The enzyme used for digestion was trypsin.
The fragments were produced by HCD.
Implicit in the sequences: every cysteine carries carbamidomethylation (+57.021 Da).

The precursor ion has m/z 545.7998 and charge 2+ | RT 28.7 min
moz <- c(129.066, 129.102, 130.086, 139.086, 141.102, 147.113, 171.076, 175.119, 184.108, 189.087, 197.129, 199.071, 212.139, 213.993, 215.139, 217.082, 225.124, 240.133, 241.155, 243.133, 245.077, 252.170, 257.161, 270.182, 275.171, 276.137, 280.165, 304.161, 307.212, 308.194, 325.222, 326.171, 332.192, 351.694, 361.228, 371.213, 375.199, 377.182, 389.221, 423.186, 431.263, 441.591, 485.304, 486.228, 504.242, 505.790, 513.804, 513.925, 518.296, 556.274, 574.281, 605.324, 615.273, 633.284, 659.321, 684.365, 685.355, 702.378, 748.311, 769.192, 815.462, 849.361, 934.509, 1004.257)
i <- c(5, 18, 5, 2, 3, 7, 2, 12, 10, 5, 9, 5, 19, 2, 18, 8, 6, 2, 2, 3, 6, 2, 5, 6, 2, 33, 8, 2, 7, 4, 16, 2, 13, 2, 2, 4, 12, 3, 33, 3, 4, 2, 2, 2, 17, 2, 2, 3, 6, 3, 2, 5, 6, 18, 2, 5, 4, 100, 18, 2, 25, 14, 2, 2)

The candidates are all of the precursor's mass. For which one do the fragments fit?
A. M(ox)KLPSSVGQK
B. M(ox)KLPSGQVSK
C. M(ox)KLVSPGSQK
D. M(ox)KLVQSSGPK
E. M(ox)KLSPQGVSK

A
b and y ions matched: 11 for A, 8 for B, 7 for C, 6 for D and 7 for E.

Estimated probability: 0.99
Ions assigned: 129.102 = y1-H2O | 130.086 = y1-NH3 | 147.113 = y1 | 212.139 = b2-CH4SO | 257.161 = y2-H2O | 275.171 = y2 | 276.137 = b2 | 325.222 = b3-CH4SO | 332.192 = y3 | 351.694 = y7++ | 361.228 = a3 | 371.213 = b3-H2O | 389.221 = b3 | 431.263 = y4 | 513.804 = precursor-CH4SO++ | 518.296 = y5 | 556.274 = b5-NH3 | 605.324 = y6 | 684.365 = y7-H2O | 685.355 = y7-NH3 | 702.378 = y7 | 815.462 = y8